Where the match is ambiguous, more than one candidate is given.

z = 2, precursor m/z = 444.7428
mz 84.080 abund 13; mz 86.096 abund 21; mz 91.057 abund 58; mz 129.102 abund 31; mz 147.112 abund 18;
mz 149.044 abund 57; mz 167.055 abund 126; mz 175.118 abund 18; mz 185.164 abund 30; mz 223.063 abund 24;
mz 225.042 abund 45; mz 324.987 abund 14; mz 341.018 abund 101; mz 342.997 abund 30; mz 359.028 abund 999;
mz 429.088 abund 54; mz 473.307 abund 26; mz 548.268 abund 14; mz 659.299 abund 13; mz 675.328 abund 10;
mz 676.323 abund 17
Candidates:
#1 VLQSAQDK (probable)
Calculated mass: 887.4712 Da | Precursor mass error: -0.2 ppm | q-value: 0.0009 | Observed mass: 887.471 Da | Order taken from the database: V1-L2, S4-D7
Assigned peaks:
- y1, 147.112
- y5, 548.268
- y6, 676.323
- y1-18, 129.102
- y6-17, 659.299
- a2, 185.164
- immonium K-17, 84.080
- immonium L/I, 86.096

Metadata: Conditions of this sample: organism: Saccharomyces cerevisiae. Digestion: trypsin. The fragmentation method was HCD.